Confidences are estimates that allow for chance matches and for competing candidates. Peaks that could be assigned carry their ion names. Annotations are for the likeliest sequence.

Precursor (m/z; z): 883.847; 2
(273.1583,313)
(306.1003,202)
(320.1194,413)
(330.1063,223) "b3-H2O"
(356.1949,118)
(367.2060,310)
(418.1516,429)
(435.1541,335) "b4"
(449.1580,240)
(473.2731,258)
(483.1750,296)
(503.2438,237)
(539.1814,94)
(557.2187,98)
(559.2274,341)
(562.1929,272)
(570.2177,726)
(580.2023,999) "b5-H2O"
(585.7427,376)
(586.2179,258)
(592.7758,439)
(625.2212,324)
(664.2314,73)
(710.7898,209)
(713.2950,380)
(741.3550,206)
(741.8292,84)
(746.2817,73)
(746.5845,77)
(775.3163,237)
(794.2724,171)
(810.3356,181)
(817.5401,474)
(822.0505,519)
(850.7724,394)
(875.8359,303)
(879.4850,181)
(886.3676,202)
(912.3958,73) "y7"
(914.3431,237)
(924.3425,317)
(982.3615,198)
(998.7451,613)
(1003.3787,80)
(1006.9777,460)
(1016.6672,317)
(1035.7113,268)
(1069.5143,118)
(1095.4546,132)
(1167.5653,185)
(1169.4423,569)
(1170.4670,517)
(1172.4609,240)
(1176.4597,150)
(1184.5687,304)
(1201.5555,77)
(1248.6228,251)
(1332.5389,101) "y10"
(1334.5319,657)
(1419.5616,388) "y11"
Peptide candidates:
  SMESYPC[Carbamidomethyl]YQDEETK (prob. 0.60)
Precursor neutral mass: 1765.679 Da

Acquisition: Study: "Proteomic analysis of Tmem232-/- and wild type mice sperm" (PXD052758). The specimen is from Mus musculus. Recorded for this sample: material: sperm from caudal epididymis; time: 8 weeks old; multiplexed genotypes: Tmem232 knockout and wild type. Protease for the digest: trypsin. Note that the instrument was timsTOF Pro. Multiply charged fragments may be listed at their singly charged m/z, since the data were charge-deconvoluted.